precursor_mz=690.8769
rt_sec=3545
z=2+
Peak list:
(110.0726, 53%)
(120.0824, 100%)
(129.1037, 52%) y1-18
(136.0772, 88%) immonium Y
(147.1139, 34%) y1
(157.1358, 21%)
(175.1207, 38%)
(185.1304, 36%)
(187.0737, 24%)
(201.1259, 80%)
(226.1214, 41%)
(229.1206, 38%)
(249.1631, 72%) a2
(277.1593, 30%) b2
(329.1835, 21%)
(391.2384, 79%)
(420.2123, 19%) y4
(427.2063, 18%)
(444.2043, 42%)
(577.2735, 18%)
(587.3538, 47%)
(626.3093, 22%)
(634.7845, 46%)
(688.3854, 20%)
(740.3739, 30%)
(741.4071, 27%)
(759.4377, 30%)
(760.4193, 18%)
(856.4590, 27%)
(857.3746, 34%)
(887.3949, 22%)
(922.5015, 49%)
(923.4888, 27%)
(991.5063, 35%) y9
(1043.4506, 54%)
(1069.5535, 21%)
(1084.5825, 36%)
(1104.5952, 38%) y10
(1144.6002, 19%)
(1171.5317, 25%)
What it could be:
- YIISEELISEGK - likely, 80%
- anything else - long shot, 20%
Precursor neutral mass: 1379.739 Da

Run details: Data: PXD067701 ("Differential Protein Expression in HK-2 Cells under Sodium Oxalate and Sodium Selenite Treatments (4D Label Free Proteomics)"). The material is from Homo sapiens. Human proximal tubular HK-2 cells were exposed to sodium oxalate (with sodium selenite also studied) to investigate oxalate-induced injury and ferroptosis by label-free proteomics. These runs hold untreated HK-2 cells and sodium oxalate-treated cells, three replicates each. The sample: strain: HK-2; material: cells. The digestion used trypsin. Fragmentation: HCD; instrument: Q Exactive.